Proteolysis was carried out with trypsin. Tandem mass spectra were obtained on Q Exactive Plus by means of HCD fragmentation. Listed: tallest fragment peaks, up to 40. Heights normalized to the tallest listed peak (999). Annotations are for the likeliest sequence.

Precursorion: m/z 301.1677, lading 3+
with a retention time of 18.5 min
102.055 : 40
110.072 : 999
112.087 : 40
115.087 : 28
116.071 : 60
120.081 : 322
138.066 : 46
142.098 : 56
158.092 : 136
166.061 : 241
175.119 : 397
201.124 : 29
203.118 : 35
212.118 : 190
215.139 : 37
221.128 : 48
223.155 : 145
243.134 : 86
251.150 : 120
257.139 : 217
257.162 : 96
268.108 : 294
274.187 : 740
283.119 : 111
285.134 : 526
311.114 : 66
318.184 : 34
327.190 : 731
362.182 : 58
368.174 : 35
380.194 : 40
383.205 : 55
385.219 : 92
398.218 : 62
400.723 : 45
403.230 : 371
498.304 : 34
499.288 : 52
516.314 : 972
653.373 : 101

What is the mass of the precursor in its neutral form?
It is 900.481 Da, since (m/z − 1.00728) × 3 gives that value.

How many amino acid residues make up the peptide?
Residue count: 7.

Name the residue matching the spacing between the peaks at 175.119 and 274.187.
Gap: 99.068 | Match: valine (V) | Residue mass: 99.068

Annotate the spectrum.
175.12 → y1 +R
274.19 → y2 +V
403.23 → y3 +E
516.31 → y4 +L
653.37 → y5 +H
327.19 → y5 2+
400.72 → y6 2+ +F
158.09 → y1-NH3
257.16 → y2-NH3
385.22 → y3-H2O
498.30 → y4-H2O
499.29 → y4-NH3
318.18 → y5-H2O 2+
368.17 → b3-H2O
221.13 → a2
215.14 → internal LE-CO
223.16 → internal HL-CO
243.13 → internal LE
251.15 → internal HL
257.14 → internal FH-CO
285.13 → internal FH
362.18 → internal HLE-H2O
380.19 → internal HLE
398.22 → internal FHL
102.06 → imm(E)
110.07 → imm(H)
112.09 → imm(R-NH3)
120.08 → imm(F)

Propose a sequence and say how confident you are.
TFHLEVR (confidence 0.99)

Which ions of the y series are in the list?
y1, y2, y3, y4, y5 and y6.